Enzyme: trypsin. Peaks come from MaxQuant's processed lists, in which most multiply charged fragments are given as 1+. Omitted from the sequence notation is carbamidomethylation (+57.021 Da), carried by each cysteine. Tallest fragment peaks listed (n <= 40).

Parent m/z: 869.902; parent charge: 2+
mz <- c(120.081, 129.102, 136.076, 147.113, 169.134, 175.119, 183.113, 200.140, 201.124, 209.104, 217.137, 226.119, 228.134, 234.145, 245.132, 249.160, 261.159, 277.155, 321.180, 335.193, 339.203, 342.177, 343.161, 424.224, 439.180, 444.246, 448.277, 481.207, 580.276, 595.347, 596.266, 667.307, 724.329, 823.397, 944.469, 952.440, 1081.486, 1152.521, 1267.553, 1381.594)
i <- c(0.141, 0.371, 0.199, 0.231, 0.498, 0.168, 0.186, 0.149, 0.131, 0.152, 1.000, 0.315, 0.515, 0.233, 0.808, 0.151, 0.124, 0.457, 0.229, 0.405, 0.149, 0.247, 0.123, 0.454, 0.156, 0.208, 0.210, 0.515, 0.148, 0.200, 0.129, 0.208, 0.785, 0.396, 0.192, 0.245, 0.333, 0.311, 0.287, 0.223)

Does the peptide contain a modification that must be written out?
Yes, as follows: deamidation on N5.

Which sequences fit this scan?
IMLNN[+0.9840]AEEVGSVCSSK
Match confidence: 95%

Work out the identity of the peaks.
  147.11 y1
  234.15 y2
  321.18 y3
  481.21 y4
  580.28 y5
  667.31 y6
  724.33 y7
  823.40 y8
  952.44 y9
  1081.49 y10
  1152.52 y11
  1267.55 y12
  1381.59 y13
  245.13 b2
  129.10 y1-H2O
  217.14 a2
  200.14 internal-LN-CO
  228.13 internal-LN
  343.16 internal-LNN[+0.9840]

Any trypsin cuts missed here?
Zero missed sites.

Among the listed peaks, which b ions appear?
b2.

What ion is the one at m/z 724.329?
m/z 724.329 is identified as y7, representing the last 7 residues (GSVCSSK), charge 1+.